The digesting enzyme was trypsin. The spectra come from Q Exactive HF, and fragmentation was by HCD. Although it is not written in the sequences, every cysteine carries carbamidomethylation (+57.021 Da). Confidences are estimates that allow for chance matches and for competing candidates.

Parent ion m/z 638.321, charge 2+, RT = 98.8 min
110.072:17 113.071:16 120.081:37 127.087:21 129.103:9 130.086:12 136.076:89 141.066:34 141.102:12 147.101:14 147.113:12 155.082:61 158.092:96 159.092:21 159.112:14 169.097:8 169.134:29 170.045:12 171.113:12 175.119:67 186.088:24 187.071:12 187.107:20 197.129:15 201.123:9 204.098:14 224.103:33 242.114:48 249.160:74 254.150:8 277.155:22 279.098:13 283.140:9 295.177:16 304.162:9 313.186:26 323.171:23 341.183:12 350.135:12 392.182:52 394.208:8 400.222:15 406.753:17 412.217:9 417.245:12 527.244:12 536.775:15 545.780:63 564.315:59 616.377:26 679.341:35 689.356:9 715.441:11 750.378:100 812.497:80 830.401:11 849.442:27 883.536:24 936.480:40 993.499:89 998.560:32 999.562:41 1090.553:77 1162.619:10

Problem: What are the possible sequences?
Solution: {"NAPGSVADFLER": "confident, 99%"}

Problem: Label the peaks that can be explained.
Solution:
ion	m/z
y6	750.38
a2	158.09
y9	993.50
y10	1090.55
y1	175.12
y10(2+)	545.78
internal PG	155.08
y4	564.32
internal PGS	242.11
y8	936.48
imm(F)	120.08
y5	679.34
internal PGS-H2O	224.10
y7	849.44
b2	186.09
internal PG-CO	127.09
internal SV	187.11
y3-NH3	400.22
y10-H2O(2+)	536.78
internal SV-CO	159.11
y3	417.25
internal VA	171.11
internal AP-CO	141.10
internal PGSVAD	527.24
internal AD	187.07
internal PGSV	341.18
y2	304.16
b3	283.14
internal PGSVA	412.22
internal AP	169.10
Looks chimeric with: IYDAPVGGTLLR [z=2] - b2 277.16, b3 392.18, y6 616.38, y8 812.50, y9 883.54, y10 998.56